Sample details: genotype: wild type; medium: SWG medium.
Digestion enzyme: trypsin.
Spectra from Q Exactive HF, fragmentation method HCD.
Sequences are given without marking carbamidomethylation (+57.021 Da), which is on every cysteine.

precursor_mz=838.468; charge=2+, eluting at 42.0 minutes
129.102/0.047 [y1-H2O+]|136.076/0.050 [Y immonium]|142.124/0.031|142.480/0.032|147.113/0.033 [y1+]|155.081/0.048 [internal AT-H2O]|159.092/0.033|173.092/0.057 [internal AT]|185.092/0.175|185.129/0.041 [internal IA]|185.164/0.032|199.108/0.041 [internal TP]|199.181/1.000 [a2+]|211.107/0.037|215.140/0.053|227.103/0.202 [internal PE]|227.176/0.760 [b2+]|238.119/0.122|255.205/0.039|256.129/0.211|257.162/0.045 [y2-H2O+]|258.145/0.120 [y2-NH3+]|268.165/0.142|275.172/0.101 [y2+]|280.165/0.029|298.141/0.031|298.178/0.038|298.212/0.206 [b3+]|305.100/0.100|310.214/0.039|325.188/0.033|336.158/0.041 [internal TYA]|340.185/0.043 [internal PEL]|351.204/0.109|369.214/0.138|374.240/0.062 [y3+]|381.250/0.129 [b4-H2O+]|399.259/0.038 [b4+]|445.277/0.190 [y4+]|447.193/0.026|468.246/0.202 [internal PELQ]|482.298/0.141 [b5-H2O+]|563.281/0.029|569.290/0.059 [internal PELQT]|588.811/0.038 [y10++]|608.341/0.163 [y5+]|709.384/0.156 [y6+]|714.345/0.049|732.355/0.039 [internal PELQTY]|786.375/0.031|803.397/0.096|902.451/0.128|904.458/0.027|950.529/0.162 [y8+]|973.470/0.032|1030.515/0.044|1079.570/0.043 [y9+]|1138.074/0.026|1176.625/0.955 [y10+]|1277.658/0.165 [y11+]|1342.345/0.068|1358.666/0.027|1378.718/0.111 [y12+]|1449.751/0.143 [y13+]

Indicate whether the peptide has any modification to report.
Modifications to report: none.

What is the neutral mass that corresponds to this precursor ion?
It is 1674.921 Da, since (m/z − 1.00728) × 2 gives that value.

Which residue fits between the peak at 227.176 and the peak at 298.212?
The gap equals 71.036 and corresponds to alanine (A), which has a residue mass of 71.037.

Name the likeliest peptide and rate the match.
LIATTPELQTYAVQK
Conf.: confident, 99%
Runners-up: none found